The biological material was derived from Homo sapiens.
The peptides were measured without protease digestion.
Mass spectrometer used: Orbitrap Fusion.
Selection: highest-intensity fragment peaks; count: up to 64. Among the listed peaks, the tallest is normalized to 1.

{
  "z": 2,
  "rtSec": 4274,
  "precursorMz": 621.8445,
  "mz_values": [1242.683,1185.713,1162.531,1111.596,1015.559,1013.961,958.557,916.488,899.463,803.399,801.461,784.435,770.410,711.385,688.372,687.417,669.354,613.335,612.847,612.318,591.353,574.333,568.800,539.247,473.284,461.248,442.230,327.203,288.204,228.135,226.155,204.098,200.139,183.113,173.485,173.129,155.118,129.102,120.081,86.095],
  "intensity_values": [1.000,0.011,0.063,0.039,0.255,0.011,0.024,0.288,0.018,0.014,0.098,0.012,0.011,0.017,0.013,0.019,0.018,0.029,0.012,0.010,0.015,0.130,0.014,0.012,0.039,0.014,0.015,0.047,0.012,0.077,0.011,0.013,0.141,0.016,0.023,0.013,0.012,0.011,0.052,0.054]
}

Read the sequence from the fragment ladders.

The precursor ion at m/z 621.8445 carries charge 2+, so its neutral mass is 1241.674 Da.

Start at 19.018 (water plus a proton) and follow the y series from the C-terminus:
y2 288.204: +269.186 = tentatively L/I + R, order unknown
y4 473.284: +185.080 = tentatively A + N, or G + Q, order unknown
y5 574.333: +101.049 = T
y6 687.417: +113.084 = L/I
y7 801.461: +114.044 = N
y8 916.488: +115.027 = D
y9 1015.559: +99.071 = V
MH+ minus the last y ion: 227.12 = tentatively A + R, or L/I + N, or Q + V, order unknown

With a proton (1.007) as the starting point, the b ladder from the N-terminus reads:
b2 228.135: +227.128 = tentatively A + R, or L/I + N, or Q + V, order unknown
b3 327.203: +99.068 = V
b4 442.230: +115.027 = D
b6 669.354: +227.124 = tentatively A + R, or L/I + N, or Q + V, order unknown
b7 770.410: +101.056 = T
b? 1111.596: +341.186 = a gap (residues unknown)
MH+ less water exceeds the last b ion by 113.08, corresponding to L/I

Across the two ladders, b 1111.596 to the complement of y 288.204: 156.11 = R

These steps get as far as <227.128>VDNLT<185.080>RL, leaving the gaps open. L stands for leucine or isoleucine, which have the same mass.

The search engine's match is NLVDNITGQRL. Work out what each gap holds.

NL accounts for the 227.128 gap (calc. 227.127).
GQ accounts for the 185.080 gap (calc. 185.080).
Total: 1241.673 Da calculated, 1241.674 Da from the precursor.

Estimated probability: 0.99
Peaks accounted for:
86.095  L/I immonium
200.139  a2
228.135  b2
288.204  y2
327.203  b3
442.230  b4
473.284  y4
539.247  b5-NH3
574.333  y5
612.847  parent-H2O++
613.335  parent-NH3++
669.354  b6
687.417  y6
770.410  b7
784.435  y7-NH3
801.461  y7
899.463  y8-NH3
916.488  y8
1015.559  y9
1111.596  b10
1242.683  parent